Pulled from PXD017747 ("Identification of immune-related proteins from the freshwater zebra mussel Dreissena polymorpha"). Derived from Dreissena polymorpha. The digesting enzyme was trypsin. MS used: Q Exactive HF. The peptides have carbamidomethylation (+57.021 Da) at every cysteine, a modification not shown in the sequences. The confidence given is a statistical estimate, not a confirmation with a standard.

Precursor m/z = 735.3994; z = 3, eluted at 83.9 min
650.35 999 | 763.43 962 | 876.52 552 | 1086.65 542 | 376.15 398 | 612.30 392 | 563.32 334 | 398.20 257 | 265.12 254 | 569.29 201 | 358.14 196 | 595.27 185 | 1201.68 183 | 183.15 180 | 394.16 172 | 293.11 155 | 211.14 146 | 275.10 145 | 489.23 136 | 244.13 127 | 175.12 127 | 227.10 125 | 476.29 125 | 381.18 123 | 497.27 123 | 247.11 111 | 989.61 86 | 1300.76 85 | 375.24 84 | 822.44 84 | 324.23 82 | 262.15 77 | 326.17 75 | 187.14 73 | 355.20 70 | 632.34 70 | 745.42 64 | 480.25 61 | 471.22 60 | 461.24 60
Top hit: EYTLPEK[Carbamyl]VDPLLLSSTLSR
Estimated probability: 90%
Mods: carbamylation on K7; Theoretical neutral mass: 2203.1736 Da; Backbone bonds with an ion: 14 of 18; Protein's organism: Dreissena polymorpha; Measured neutral mass: 2203.176 Da; Residues the ladder does not order: E1-Y2, L4-K7
Fragment assignments: 175.12: y1 | 183.15: int(LP-CO) | 211.14: int(LP) | 227.10: int(PE) | 262.15: y2 | 265.12: a2 | 275.10: b2-H2O | 293.11: b2 | 324.23: int(PLL) | 326.17: int(DPL) | 375.24: y3 | 376.15: b3-H2O | 394.16: b3 | 398.20: int(PEK[Carbamyl]) | 476.29: y4 | 489.23: b4-H2O | 497.27: int(PEK[Carbamyl]V) | 563.32: y5 | 612.30: int(PEK[Carbamyl]VD) | 632.34: y6-H2O | 650.35: y6 | 745.42: y7-H2O | 763.43: y7 | 876.52: y8 | 989.61: y9 | 1086.65: y10 | 1201.68: y11 | 1300.76: y12